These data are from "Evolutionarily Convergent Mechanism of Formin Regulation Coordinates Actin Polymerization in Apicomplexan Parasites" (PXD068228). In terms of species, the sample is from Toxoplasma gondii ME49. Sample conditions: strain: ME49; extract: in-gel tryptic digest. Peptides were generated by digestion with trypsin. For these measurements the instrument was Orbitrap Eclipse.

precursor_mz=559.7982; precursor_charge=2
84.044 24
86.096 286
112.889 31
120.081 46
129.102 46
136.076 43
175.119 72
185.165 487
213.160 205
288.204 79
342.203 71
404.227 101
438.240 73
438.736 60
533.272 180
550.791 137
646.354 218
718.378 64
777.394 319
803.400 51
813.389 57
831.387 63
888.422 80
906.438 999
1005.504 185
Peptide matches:
1. IVEMLETQR 99%
Calculated monoisotopic mass: 1117.5801 Da | Share of listed intensity explained: 85% | Backbone bonds with an ion: 7 of 8 | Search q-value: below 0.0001 | Protein match: Transmembrane protein (TGME49_225160, S8F0M7) | Neutral mass: 1117.582 Da | Residues whose order the peaks leave open: T7-Q8
Ion assignments: 175.12 = y1 | 404.23 = y3 | 533.27 = y4 | 646.35 = y5 | 777.39 = y6 | 906.44 = y7 | 1005.50 = y8 | 213.16 = b2 | 342.20 = b3 | 888.42 = y7-H2O | 185.17 = a2 | 550.79 = p-H2O^2 | 84.04 = imm E-H2O | 86.10 = imm L/I